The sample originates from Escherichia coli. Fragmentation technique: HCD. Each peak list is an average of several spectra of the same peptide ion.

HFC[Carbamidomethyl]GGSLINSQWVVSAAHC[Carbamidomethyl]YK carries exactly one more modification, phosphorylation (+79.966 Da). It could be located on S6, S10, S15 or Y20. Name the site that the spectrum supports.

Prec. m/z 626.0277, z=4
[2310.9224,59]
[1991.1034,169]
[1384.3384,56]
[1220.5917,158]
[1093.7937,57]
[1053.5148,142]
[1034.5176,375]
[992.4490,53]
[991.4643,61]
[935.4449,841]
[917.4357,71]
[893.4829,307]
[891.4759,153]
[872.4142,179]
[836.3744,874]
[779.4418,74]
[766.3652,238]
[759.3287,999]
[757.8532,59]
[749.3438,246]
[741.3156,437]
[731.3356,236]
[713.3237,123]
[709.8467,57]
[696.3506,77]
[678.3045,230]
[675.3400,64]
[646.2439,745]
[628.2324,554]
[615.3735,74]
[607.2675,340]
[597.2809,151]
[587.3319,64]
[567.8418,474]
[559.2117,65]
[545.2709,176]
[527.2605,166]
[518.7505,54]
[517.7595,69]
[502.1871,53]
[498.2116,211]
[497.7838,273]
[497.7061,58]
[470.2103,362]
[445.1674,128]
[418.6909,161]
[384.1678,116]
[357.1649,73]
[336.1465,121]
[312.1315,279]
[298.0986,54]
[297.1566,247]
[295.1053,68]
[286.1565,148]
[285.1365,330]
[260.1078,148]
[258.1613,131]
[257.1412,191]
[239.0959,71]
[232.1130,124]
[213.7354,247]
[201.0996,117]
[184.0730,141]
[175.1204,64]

Fits S10, not S6: b6 at 646.2439, b7 at 759.3287 and b8 at 872.4142. Fits S10, not S15: y7 at 836.3744, y8 at 935.4449 and y9 at 1034.5176. y7 at 836.3744, y8 at 935.4449 and y9 at 1034.5176 will fit S10 but will not fit Y20. HFC[Carbamidomethyl]GGSLINS[Phospho]QWVVSAAHC[Carbamidomethyl]YK, with S10 as the site.

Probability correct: 0.99
Matched peaks: 257.14 [a2] | 258.16 [int. WV-CO] | 285.14 [b2] | 286.16 [int. WV] | 298.10 [int. HC[Carbamidomethyl]] | 418.69 [y7²⁺] | 445.17 [b3] | 470.21 [y3] | 502.19 [b4] | 517.76 [y9²⁺] | 559.21 [b5] | 607.27 [y4] | 628.23 [b6-H2O] | 646.24 [b6] | 678.30 [y5] | 731.34 [a7] | 741.32 [b7-H2O] | 749.34 [y6] | 759.33 [b7] | 766.37 [y13-H3PO4²⁺] | 836.37 [y7] | 872.41 [b8] | 917.44 [y8-H2O] | 935.44 [y8] | 991.46 [y17-H2O²⁺] | 1034.52 [y9] | 1220.59 [y10]